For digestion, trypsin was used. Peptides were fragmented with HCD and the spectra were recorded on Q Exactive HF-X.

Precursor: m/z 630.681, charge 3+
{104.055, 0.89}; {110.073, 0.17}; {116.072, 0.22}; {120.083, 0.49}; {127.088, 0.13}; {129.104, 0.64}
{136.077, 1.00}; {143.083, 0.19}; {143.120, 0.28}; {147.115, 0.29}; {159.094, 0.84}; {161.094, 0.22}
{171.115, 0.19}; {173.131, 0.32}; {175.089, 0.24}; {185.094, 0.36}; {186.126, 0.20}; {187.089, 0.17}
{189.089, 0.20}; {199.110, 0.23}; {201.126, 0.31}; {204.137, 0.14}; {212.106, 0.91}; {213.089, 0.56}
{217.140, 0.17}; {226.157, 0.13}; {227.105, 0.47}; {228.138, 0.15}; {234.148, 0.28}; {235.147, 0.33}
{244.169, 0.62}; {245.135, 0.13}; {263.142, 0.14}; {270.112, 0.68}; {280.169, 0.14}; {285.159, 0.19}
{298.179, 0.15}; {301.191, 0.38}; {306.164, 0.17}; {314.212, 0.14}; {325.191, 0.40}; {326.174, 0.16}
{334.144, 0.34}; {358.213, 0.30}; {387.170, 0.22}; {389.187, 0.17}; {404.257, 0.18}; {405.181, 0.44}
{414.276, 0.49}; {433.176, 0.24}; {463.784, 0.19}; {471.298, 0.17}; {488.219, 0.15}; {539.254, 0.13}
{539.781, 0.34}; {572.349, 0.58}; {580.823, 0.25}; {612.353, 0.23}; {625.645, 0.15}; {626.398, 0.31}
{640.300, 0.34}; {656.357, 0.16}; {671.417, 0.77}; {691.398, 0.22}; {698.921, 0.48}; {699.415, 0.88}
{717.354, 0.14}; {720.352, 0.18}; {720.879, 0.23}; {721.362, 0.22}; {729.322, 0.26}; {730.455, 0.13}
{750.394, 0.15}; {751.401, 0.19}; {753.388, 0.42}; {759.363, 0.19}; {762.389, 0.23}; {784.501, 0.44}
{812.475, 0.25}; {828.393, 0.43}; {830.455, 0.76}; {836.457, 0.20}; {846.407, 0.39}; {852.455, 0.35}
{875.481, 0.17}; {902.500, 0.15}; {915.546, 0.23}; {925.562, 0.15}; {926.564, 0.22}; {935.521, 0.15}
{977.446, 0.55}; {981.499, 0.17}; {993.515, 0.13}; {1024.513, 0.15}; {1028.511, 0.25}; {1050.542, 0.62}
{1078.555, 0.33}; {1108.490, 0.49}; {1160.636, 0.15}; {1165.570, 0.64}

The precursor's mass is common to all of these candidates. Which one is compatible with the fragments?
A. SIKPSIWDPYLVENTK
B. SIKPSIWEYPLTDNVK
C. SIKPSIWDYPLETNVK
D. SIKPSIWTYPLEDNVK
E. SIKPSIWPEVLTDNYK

SIKPSIWPEVLTDNYK, labeled E.

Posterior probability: 99%
Matched peaks:
* 129.104 = y1-18
* 136.077 = immonium Y
* 147.115 = y1
* 159.094 = immonium W
* 173.131 = a2
* 201.126 = b2
* 539.254 = y4
* 539.781 = y9^2+
* 626.398 = b6
* 640.300 = y5
* 753.388 = y6
* 812.475 = b7
* 836.457 = y14-18^2+
* 852.455 = y7
* 981.499 = y8
* 1078.555 = y9
Another precursor seems to contribute: DRTGLTDSMMIVTINPK, 3+, precursor 631.33. Ions: y2 244.169, y3 358.213, y4 471.298, y5 572.349, y6 671.417, y7 784.501, b8 846.407, y8 915.546, b9 977.446, b10 1108.490